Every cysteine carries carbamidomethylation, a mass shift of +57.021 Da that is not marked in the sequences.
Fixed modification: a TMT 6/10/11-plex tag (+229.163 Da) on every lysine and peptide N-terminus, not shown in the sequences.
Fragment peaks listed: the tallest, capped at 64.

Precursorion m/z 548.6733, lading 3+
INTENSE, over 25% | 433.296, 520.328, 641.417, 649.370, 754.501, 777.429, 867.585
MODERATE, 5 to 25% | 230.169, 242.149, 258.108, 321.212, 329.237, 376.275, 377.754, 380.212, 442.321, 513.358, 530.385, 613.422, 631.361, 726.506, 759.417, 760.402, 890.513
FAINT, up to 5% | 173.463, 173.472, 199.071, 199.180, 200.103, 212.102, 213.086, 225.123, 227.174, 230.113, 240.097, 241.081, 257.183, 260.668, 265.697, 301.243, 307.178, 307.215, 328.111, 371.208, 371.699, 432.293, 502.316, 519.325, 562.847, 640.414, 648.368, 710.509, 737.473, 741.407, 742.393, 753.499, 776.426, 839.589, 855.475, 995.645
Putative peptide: VIAQLLQESGK - 99%
Mods: only the fixed ones
Formula: C68[13C]8H132N16[15N]2O21
Precursor mass error: -2.6 ppm
Share of listed intensity explained: 88%
Cleavages seen: 10 of 10
Taxon: Chaetomium thermophilum
Annotated peaks:
int. LL-CO 199.180
int. AQ 200.103
int. LL 227.174
int. QE-CO 230.113
whole tag 230.169
int. QE-H2O 240.097
int. QL 242.149
int. QE 258.108
y(3)++ 260.668
a(1) 301.243
b(1) 329.237
y(1) 376.275
y(5)-H2O++ 380.212
y(2) 433.296
b(2) 442.321
y(3)-H2O 502.316
b(3) 513.358
y(3) 520.328
a(4) 613.422
y(4)-H2O 631.361
b(4) 641.417
y(4) 649.370
a(5) 726.506
b(5)-NH3 737.473
b(5) 754.501
y(5)-H2O 759.417
y(5)-NH3 760.402
y(5) 777.429
a(6) 839.589
b(6) 867.585
y(6) 890.513
b(7) 995.645

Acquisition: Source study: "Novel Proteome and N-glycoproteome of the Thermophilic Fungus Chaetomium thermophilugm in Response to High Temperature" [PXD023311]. Taxonomy: Thermochaetoides thermophila. Sample details: strain: CGMCC 3.17990; material: mycelium; medium: CCM medium; time: 3 days growth; temperature: 30, 50 and 55 °C mixed in one TMT set; fraction: 4. Enzyme: trypsin. Spectra were acquired by HCD fragmentation; the instrument was Q Exactive Plus.